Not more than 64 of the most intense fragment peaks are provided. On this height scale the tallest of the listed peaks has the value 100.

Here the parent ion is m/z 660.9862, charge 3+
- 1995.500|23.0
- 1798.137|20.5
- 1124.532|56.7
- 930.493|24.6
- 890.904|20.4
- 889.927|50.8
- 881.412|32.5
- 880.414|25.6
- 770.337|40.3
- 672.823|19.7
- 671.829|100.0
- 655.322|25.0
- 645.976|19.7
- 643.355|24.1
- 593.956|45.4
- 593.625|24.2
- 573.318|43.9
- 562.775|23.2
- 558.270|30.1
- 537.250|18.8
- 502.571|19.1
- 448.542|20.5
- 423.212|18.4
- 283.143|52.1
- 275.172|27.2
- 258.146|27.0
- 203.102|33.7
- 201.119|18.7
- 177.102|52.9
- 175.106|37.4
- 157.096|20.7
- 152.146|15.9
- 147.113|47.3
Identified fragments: y(1) +K = 147.113; y(2) +Q = 275.172; y(7) = 880.414; y(9) +PF = 1124.532; y(9)^2+ = 562.775; y(14)^2+ = 889.927; y(14)^3+ = 593.625; b(2) +TT = 203.102; y(2)-NH3 = 258.146; y(14)-NH3^2+ = 881.412; a(2) = 175.106; internal YKHE = 558.270; internal PYKHE = 655.322; y(14)^3+ isotope = 593.956
What it could be:
#1 TTPYKHEPFTNFQDQK: 90%
Modifications: none
Chemical formula: C90H129N23O28
Calculated mass: 1979.9377 Da
Cleavages seen: 5 of 15
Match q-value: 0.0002
Taxon: Bacillus atrophaeus
Precursor neutral mass: 1979.937 Da
Order not fixed by the main ion series: P3-E7, P8-F9, T10-D14

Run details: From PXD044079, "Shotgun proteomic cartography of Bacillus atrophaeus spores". The sample material stems from Bacillus atrophaeus ATCC 9372. The sample: strain: ATCC 9372; material: spores; extract: SDS-PAGE single band, trypsin digest. Protein cleavage by trypsin. Recorded on Q Exactive HF.